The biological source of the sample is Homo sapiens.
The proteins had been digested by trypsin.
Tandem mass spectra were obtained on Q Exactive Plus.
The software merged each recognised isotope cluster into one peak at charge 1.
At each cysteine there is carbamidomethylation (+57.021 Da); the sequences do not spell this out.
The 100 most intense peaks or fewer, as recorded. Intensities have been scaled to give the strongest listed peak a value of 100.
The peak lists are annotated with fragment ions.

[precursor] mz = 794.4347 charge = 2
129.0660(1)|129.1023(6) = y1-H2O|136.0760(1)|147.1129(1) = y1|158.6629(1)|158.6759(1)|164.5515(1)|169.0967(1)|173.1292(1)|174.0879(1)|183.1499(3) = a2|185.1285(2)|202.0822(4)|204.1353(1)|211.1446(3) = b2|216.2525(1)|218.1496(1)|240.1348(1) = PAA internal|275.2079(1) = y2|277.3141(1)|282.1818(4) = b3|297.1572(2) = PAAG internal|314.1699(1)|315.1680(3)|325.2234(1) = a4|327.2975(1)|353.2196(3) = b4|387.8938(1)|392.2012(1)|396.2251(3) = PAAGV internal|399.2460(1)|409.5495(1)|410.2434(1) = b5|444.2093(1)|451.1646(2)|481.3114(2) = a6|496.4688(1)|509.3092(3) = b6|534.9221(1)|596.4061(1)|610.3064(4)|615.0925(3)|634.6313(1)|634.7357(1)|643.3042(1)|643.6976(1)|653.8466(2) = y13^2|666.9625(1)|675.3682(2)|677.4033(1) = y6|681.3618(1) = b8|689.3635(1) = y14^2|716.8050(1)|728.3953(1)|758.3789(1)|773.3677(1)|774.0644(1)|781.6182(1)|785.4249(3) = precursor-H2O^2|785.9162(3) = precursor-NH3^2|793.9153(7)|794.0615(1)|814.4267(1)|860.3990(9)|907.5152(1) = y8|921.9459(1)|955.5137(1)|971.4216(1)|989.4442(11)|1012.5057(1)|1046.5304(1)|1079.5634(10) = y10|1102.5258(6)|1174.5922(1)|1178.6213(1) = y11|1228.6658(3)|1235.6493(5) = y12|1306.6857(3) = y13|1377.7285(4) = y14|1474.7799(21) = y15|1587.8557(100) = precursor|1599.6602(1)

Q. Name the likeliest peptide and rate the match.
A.
  LPAAGVGDMVMATVKK, probability 0.99

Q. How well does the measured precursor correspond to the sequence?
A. By calculation the m/z is 794.4335, which means an error of +1.5 ppm.

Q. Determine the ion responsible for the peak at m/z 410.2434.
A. m/z 410.2434 represents b5, namely the first 5 residues (LPAAG), charge 1+.

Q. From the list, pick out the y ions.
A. y1, y2, y6, y8, y10, y11, y12, y13, y14 and y15.